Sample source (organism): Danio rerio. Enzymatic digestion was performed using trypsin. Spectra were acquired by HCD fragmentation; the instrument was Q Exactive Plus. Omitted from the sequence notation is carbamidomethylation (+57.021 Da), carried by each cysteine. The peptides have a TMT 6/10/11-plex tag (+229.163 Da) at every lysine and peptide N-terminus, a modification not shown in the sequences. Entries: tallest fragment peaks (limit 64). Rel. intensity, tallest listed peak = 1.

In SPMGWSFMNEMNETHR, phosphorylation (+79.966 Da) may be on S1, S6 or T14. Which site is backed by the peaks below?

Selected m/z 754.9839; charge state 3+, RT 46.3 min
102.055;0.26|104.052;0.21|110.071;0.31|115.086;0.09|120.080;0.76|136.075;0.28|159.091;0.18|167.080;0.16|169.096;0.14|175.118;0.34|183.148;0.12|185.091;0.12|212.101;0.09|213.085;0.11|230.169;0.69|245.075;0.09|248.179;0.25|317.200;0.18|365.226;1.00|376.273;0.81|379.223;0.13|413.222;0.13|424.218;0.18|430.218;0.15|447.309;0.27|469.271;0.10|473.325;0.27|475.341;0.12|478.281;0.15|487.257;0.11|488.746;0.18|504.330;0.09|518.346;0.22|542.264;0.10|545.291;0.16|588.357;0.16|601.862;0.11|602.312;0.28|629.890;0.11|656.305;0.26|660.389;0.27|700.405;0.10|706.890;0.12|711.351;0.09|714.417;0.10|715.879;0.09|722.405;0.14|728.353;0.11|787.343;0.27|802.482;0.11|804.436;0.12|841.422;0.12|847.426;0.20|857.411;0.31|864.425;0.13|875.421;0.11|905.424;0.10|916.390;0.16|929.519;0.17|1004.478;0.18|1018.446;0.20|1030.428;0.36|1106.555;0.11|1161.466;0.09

S6 is the site: SPMGWS(ph)FMNEMNETHR. The assignment to S6 agrees with b1+ at 317.200, b3+ at 545.291 and b4+ at 602.312, while the assignment to S1 does not. y5+ at 656.305, y6+ at 787.343 and y8+ at 1030.428 will fit S6 but will not fit T14.

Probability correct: 99%
Peak assignments: 120.080 (immonium F), 230.169 (tag ion), 1030.428 (y8+), 175.118 (y1+), 857.411 (b6-H3PO4+), 110.071 (immonium H), 602.312 (b4+), 787.343 (y6+), 102.055 (immonium E), 656.305 (y5+), 104.052 (immonium M), 159.091 (immonium W), 1004.478 (b7-H3PO4+), 317.200 (b1+), 545.291 (b3+), 916.390 (y7+), 413.222 (y3+), 542.264 (y4+), 1161.466 (y9+)